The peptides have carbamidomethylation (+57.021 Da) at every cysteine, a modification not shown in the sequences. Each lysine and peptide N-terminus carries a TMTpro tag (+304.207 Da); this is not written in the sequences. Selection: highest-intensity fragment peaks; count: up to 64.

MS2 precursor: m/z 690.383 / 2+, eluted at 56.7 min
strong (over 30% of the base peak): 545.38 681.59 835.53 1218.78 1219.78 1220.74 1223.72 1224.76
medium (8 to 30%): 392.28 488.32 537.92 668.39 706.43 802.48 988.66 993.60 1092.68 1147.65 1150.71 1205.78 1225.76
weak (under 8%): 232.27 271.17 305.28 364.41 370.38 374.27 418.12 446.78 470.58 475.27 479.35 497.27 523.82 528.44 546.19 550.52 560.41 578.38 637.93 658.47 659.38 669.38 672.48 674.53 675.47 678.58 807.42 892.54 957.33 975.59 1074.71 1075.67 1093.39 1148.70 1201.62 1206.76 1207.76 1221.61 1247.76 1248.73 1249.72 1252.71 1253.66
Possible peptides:
#1 SWQEGTVIR: firm, 99%
Mods: only the fixed ones
Formula: C55[13C]7H99N15[15N]2O18
Calculated mass: 1378.7530 Da
Bond coverage: 8 of 8
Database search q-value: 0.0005
Taxon: Streptomyces venezuelae
Neutral mass: 1378.751 Da
Order not fixed by the main ion series: none
Peak labels: 488.32 [y4+]; 545.38 [y5+]; 674.53 [y6+]; 802.48 [y7+]; 988.66 [y8+]; 392.28 [b1+]; 578.38 [b2+]; 706.43 [b3+]; 835.53 [b4+]; 892.54 [b5+]; 993.60 [b6+]; 1092.68 [b7+]; 1205.78 [b8+]; 271.17 [y2-NH3+]; 370.38 [y3-NH3+]; 560.41 [b2-H2O+]; 975.59 [b6-H2O+]; 1074.71 [b7-H2O+]; 1075.67 [b7-NH3+]; 364.41 [a1+]; 678.58 [a3+]; 681.59 [precursor-H2O++]; 546.19 [y5+ iso1]; 675.47 [y6+ iso1]; 1206.76 [b8+ iso1]

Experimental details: Sample origin: Streptomyces venezuelae. The study asks how the response regulator MtrA controls development in Streptomyces venezuelae, whose deletion mutant is bald on R2YE but sporulates on MYM agar. Wild-type and mtrA deletion strains were grown on MYM or R2YE (without glucose) agar and compared by TMT-multiplexed proteomics. Mycelium from 5-day agar colonies lysed (SDS, French press, boiling), methanol/chloroform precipitated, trypsin digested, TMT16plex (12 channels) labelled, pooled, high-pH reversed-phase fractionated, analysed on Orbitrap Eclipse with RTS. Sample details: strain: NRRL B-65442; material: mycelium from agar colonies; time: 5 days; mixed channels: wild type and mtrA deletion, each on MYM agar and R2YE agar; genome: NZ_CP018074.1. Digestion protease: trypsin. Acquisition details: instrument Orbitrap Eclipse, fragmentation CID. Fragment m/z values are accurate only to about 0.5.